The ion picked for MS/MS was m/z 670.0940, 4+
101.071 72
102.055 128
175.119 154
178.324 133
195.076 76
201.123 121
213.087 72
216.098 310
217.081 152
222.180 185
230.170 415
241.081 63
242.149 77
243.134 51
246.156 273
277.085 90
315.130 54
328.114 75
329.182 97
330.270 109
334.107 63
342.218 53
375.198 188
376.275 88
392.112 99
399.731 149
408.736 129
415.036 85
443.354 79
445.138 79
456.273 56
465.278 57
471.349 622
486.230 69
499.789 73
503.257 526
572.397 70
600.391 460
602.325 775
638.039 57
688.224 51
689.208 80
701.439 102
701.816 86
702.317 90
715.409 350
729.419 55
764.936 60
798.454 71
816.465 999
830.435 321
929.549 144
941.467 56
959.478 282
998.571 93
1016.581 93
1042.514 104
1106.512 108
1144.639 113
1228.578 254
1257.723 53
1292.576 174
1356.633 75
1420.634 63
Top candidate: K(tmt)LETDISQIQGEM(ox)EDIVQEAR 0.99
Modifications: a TMT 6/10/11-plex tag on K1 and oxidation on M13; Formula: C109[13C]4H190N29[15N]O42S; Monoisotopic mass: 2676.3479 Da; Precursor mass error: -0.4 ppm; Bonds covered: 18 of 20; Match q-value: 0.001; Neutral mass: 2676.347 Da
Fragment ions:
mz,ion
816.47,b_5
602.33,y_5
471.35,b_2
503.26,y_4
600.39,b_3
230.17,tag ion
715.41,y_6
830.44,y_7
216.10,internal-SQ
959.48,y_8
246.16,y_2
1228.58,y_11-CH4SO
375.20,y_3
1292.58,y_11
175.12,y_1
217.08,internal-TD
399.73,b_5-H2O 2+
929.55,b_6
408.74,b_5 2+
102.06,imm E
201.12,internal-IS
1144.64,b_8
330.27,a_1
1106.51,y_9
1042.51,y_9-CH4SO
701.44,b_4
392.11,internal-M(ox)ED
329.18,internal-ISQ
1016.58,b_7
998.57,b_7-H2O
277.09,internal-EM(ox)
702.32,y_12-H2O 2+ isotope
701.82,y_12-H2O 2+
443.35,a_2
242.15,internal-QI
1356.63,y_12-CH4SO
499.79,b_7-H2O 2+
101.07,imm Q
798.45,b_5-H2O
572.40,a_3
486.23,y_4-NH3
334.11,internal-GEM(ox)
1420.63,y_12
465.28,b_6 2+
456.27,b_6-H2O 2+
941.47,y_8-H2O
315.13,internal-QGE
342.22,b_4-H2O 2+
1257.72,b_9
243.13,internal-LE

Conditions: Organism(s): Mus musculus. Conditions of this sample: strain: C57BL/6J; material: quadriceps muscle; extract: TiO2 phosphopeptide enrichment (acetyl-lysine flow-through); sex: female; mixed groups: young, aged, aged + Corylin, pooled reference. Protease used: trypsin. Instrument for these spectra: Orbitrap Fusion Lumos.